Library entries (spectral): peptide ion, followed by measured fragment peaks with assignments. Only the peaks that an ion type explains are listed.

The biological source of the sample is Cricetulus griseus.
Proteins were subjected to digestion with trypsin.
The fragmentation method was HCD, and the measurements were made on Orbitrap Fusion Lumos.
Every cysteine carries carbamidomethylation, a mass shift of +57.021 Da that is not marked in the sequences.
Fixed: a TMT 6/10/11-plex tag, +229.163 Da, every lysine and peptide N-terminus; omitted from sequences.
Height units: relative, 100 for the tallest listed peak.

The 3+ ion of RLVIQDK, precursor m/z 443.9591
{193.639, 23} = b1^2
{230.170, 100} = cleaved tag
{250.181, 10} = b2^2
{299.716, 14} = b3^2
{376.276, 71} = y1
{386.272, 7} = b1
{416.263, 8} = y5^2
{420.287, 13} = b5^2
{477.800, 33} = b6^2
{482.329, 71} = b2-NH3
{491.303, 38} = y2
{570.429, 9} = a3
{581.397, 73} = b3-NH3
{598.424, 13} = b3
{602.334, 38} = y3-NH3
{619.361, 34} = y3
{683.512, 10} = a4
{694.481, 18} = b4-NH3
{711.508, 9} = b4
{732.450, 24} = y4
{954.592, 11} = b6
Posterior probability: 0.99